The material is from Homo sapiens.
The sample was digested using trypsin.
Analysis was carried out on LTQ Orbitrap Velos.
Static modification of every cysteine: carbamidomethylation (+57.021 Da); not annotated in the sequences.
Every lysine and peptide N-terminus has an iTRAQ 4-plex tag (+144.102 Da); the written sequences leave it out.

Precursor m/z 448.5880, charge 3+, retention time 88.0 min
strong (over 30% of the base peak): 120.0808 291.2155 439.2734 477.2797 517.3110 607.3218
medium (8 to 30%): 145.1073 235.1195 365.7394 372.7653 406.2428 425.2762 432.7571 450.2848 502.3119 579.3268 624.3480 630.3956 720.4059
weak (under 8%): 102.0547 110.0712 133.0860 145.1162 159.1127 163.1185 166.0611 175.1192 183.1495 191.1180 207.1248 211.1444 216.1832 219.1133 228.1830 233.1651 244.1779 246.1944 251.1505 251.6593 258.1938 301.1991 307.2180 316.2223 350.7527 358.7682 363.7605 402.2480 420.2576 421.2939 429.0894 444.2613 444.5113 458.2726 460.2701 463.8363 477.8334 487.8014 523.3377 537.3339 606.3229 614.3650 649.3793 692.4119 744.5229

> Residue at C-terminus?
That is lysine (K).

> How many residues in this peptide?
The peptide has 9 residues.

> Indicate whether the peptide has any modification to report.
No modification to report.

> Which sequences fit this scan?
#1 VSFELFADK: 0.98

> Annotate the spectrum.
y1 = 291.2155; y2 = 406.2428; y3 = 477.2797; y4 = 624.3480; b1 = 244.1779; b4 = 607.3218; b5 = 720.4059; b3-H2O = 460.2701; a1 = 216.1832; a3 = 450.2848; a4 = 579.3268; a5 = 692.4119; FA-CO internal = 191.1180; FA internal = 219.1133; immonium E = 102.0547; immonium F = 120.0808

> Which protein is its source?
Peptidyl-prolyl cis-trans isomerase A (PPIA, P62937), residues 20 to 28.

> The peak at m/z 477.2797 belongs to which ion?
m/z 477.2797 is y3: the last 3 residues (ADK), charge 1+.

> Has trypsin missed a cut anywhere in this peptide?
There are none.

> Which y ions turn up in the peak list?
y1, y2, y3 and y4.